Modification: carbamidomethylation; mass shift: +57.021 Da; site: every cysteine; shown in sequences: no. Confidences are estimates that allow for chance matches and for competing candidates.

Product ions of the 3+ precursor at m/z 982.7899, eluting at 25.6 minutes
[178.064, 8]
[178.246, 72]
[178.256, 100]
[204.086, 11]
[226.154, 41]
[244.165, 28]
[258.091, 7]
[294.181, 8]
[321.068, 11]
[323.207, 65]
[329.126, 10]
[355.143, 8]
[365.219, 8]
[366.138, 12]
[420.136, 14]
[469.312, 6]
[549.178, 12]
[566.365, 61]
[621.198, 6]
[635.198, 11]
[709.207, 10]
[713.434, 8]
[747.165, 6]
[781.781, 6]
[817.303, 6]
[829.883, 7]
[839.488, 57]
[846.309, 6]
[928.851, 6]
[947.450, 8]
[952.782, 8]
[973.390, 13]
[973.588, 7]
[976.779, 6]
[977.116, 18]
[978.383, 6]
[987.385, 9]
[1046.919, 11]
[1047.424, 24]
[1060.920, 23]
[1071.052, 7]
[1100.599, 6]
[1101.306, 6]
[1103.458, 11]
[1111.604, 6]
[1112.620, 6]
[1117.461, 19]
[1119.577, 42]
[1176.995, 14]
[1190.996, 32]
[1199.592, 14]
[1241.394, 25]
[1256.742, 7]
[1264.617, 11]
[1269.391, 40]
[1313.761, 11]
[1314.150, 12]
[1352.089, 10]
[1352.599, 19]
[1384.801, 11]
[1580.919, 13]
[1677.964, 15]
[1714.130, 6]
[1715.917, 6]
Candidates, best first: unidentified

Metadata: The sample was obtained from Homo sapiens. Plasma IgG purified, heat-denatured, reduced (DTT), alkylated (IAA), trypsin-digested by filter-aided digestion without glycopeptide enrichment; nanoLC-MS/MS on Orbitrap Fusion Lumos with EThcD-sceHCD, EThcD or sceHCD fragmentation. Conditions of this sample: material: blood plasma IgG; clinical group: healthy control. Proteins were cut into peptides with trypsin. Instrument: Orbitrap Fusion Lumos (fragmentation by HCD).